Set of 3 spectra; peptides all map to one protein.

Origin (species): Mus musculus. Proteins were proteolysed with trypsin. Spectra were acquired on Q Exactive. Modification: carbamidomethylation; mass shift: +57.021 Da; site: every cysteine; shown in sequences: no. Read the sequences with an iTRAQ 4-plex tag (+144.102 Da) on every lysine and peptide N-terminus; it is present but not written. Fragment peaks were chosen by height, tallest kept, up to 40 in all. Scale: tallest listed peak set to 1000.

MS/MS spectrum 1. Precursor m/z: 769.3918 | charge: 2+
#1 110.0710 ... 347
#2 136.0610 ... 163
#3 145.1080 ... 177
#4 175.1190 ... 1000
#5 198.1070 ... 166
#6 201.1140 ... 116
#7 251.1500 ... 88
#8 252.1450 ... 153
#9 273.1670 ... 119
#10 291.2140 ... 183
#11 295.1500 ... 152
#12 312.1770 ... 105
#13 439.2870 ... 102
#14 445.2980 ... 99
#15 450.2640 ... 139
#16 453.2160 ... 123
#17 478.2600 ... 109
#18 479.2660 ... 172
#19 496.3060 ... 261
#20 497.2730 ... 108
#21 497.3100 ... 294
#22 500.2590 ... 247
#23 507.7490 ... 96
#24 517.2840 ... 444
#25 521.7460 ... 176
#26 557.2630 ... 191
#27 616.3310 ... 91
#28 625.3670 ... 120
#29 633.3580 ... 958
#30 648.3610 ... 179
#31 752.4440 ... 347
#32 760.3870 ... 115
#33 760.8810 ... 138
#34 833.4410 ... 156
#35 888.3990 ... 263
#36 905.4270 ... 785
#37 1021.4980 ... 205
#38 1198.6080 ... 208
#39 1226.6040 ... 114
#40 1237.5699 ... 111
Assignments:
m/z 175.1190: y1+ +R
m/z 312.1770: y2+ +H
m/z 633.3580: y5+ +HAL
m/z 1021.4980: y8+ +LCD
m/z 1237.5699: y10+ +TD
m/z 517.2840: b3+ +RTD
m/z 905.4270: b6+ +LCD
m/z 453.2160: b6++
m/z 521.7460: b7++ +H
m/z 557.2630: b8++ +A
m/z 1226.6040: b9+ +L
m/z 295.1500: y2-NH3+
m/z 616.3310: y5-NH3+
m/z 500.2590: b3-NH3+
m/z 888.3990: b6-NH3+
m/z 1198.6080: a9+
m/z 760.3870: precursor-H2O++
m/z 760.8810: precursor-NH3++
m/z 251.1500: internal LH
m/z 110.0710: immonium H
m/z 145.1080: whole tag
Peptide: RTDLCDHALHR, probability 0.99

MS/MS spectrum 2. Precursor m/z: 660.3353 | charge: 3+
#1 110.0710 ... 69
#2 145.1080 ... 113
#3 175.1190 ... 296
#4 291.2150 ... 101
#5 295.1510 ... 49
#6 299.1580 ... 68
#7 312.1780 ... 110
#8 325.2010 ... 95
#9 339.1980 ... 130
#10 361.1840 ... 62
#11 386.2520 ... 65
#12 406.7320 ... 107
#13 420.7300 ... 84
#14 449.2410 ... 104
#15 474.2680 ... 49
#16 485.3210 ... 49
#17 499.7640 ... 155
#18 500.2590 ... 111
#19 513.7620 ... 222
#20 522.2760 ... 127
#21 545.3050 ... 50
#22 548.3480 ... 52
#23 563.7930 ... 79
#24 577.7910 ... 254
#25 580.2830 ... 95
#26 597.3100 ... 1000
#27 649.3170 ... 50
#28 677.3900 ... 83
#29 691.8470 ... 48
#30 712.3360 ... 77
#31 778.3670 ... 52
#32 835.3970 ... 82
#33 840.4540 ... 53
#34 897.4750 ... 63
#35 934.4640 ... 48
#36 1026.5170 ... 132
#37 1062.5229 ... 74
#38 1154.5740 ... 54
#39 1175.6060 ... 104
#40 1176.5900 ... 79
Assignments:
m/z 175.1190: y1+ +R
m/z 312.1780: y2+ +H
m/z 500.2590: y4+ +ST
m/z 597.3100: y5+ +P
m/z 299.1580: y5++
m/z 712.3360: y6+ +D
m/z 548.3480: b2+ +MK
m/z 677.3900: b3+ +E
m/z 339.1980: b3++
m/z 840.4540: b4+ +Y
m/z 420.7300: b4++
m/z 897.4750: b5+ +G
m/z 449.2410: b5++
m/z 1026.5170: b6+ +E
m/z 513.7620: b6++
m/z 1154.5740: b7+ +Q
m/z 577.7910: b7++
m/z 691.8470: b9++ +ID
m/z 295.1510: y2-NH3+
m/z 580.2830: y5-NH3+
m/z 110.0710: immonium H
m/z 145.1080: whole tag
Peptide: MKEYGEQIDPSTHR, probability 0.99

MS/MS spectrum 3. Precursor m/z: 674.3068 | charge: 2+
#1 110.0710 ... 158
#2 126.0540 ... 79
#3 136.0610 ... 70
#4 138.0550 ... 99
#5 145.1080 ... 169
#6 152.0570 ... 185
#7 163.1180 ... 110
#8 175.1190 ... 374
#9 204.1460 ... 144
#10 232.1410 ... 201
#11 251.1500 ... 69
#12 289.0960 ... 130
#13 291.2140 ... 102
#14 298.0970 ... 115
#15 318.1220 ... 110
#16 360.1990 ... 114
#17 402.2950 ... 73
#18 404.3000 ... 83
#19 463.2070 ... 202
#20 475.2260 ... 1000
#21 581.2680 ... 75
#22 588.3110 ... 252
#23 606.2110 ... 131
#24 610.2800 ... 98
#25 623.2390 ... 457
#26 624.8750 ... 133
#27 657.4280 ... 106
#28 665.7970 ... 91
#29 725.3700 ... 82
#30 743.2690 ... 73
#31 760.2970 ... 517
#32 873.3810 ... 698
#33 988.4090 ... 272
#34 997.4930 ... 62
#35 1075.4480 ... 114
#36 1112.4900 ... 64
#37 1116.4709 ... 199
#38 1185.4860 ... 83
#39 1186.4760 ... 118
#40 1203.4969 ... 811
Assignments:
m/z 175.1190: y1+ +R
m/z 463.2070: y4+ +GAC
m/z 623.2390: y5+ +C
m/z 760.2970: y6+ +H
m/z 873.3810: y7+ +L
m/z 988.4090: y8+ +D
m/z 1116.4709: y9+ +Q
m/z 232.1410: b1+ +S
m/z 360.1990: b2+ +Q
m/z 475.2260: b3+ +D
m/z 588.3110: b4+ +L
m/z 725.3700: b5+ +H
m/z 318.1220: y2-NH3+
m/z 606.2110: y5-NH3+
m/z 743.2690: y6-NH3+
m/z 204.1460: a1+
m/z 665.7970: precursor-NH3++
m/z 251.1500: internal LH
m/z 289.0960: internal CGA
m/z 298.0970: internal HC
m/z 110.0710: immonium H
m/z 145.1080: whole tag
Peptide: SQDLHCGACR, probability 0.99

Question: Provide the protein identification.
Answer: Protein canopy homolog 2 (Cnpy2, Q9QXT0).

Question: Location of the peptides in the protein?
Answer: SQDLHCGACR (23-32), MKEYGEQIDPSTHR (89-102), RTDLCDHALHR (167-177).

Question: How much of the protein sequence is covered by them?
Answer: In residues: 35 of 182, or 19%.